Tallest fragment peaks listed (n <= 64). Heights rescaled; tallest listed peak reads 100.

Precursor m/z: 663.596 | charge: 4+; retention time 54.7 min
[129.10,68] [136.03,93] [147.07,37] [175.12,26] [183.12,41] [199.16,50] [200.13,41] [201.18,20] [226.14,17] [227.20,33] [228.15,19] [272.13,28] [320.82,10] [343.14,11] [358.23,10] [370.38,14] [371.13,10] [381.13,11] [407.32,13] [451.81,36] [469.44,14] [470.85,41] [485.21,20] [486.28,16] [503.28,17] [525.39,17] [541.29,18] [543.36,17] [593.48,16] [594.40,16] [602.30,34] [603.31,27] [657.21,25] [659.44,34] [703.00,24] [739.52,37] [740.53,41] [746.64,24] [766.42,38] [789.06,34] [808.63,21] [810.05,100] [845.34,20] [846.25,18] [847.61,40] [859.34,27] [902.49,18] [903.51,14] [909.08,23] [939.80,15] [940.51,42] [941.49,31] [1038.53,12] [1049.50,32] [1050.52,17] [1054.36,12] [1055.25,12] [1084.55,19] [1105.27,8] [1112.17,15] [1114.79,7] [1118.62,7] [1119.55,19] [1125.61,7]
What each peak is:
m/z 129.10: y1-H2O
m/z 940.51: y8
m/z 470.85: y8(2+)
m/z 847.61: b15-H2O(2+)
m/z 739.52: y12(2+)
m/z 147.07: y1
m/z 789.06: y13(2+)
m/z 941.49: y8 13C
m/z 845.34: y14(2+)
m/z 939.80: y16(2+)
m/z 407.32: y3
m/z 1054.36: y18(2+) or b19(2+)
m/z 1118.62: y19(2+)
Peptide call: QVSTENDSTLVHRFPLLVAHMEK
Certainty: 98%
Mods: none; Calculated mass: 2650.3537 Da; Taxon: Homo sapiens; Precursor neutral mass: 2650.355 Da; Residues the ladder does not order: Q1-T4, E5-D7, S8-T9, H12-P15, L16-H20, M21-E22

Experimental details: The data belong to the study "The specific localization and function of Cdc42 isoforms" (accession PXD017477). Biological source: Homo sapiens. Enzymatic digestion was performed using trypsin. Fragmentation was carried out by HCD, with Orbitrap Fusion as the instrument. Fragment tolerance: 0.5 m/z.